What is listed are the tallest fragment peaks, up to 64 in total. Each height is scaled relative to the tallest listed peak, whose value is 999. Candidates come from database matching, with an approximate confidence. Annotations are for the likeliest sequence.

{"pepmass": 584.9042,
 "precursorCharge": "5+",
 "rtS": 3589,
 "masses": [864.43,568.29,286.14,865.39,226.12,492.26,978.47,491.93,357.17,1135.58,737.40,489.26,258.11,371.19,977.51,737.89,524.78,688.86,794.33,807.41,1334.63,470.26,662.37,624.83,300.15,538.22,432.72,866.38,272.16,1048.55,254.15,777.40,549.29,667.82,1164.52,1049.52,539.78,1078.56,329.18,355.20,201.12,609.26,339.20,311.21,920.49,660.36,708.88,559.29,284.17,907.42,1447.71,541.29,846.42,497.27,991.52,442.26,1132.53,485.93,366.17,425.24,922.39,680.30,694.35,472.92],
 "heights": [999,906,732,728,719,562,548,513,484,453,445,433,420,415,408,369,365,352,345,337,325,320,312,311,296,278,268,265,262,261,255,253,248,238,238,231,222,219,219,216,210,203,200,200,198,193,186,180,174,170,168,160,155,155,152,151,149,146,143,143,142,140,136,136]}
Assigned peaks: 201.12 [LS internal]; 226.12 [PGA internal]; 254.15 [ALS-H2O internal]; 258.11 [ADA internal]; 272.16 [ALS internal]; 284.17 [y2]; 286.14 [b3]; 300.15 [DAL internal]; 329.18 [a4]; 339.20 [LPGA internal]; 355.20 [y3]; 357.17 [b4]; 366.17 [HLD internal]; 371.19 [ADAL internal]; 432.72 [y7++]; 442.26 [a5]; 470.26 [b5]; 489.26 [y8++]; 491.93 [y14+++]; 492.26 [y14+++ 13C]; 497.27 [PGALSA internal]; 524.78 [y9++]; 541.29 [b6]; 549.29 [y4]; 559.29 [y10-H2O++]; 568.29 [y10++]; 624.83 [y11++]; 660.36 [y12++]; 662.37 [y5]; 667.82 [b14++]; 688.86 [y13++]; 777.40 [y6]; 846.42 [y7-H2O]; 864.43 [y7]; 977.51 [y8]; 1048.55 [y9]; 1135.58 [y10]; 1334.63 [b14]; 1447.71 [b15]
Rank 1: VADALANAAGHLDDLPGALSALSDLH[Carbamidomethyl]AHK, 65%; alternatively something else, 35%
Observed mass: 2919.485 Da

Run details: Sample conditions: genotype: wild type; material: lung. Proteins were subjected to digestion with trypsin. The fragmentation method was HCD.